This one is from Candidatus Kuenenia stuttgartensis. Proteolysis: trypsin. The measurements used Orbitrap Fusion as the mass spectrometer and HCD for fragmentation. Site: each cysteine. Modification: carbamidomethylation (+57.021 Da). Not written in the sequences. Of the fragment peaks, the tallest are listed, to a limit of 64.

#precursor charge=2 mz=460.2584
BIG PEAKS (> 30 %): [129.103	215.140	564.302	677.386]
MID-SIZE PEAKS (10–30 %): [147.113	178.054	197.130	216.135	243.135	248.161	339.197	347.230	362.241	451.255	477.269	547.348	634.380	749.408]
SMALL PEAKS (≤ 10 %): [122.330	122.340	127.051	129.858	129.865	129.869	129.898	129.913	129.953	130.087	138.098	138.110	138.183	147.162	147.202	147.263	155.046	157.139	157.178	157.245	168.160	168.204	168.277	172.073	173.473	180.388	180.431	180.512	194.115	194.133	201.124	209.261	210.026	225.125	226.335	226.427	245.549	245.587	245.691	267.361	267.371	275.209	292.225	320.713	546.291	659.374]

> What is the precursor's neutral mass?
M = (m/z − 1.00728) × 2 = 918.502 Da.

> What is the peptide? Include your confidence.
ELISDSKK [99%]

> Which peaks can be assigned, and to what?
y1: 147.113
y2: 275.209
y3: 362.241
y4: 477.269
y5: 564.302
y6: 677.386
y6++: 339.197
b2: 243.135
y1-H2O: 129.103
y1-NH3: 130.087
y5-H2O: 546.291
y6-H2O: 659.374
b2-H2O: 225.125
a2: 215.140
p-H2O++: 451.255
internal IS: 201.124
internal SK: 216.135
Probably mixed in: GNDSSIVTK, charge 2, m/z 460.74; its peaks: b2 172.073, y2 248.161, y3 347.230, y5 547.348, y6 634.380, y7 749.408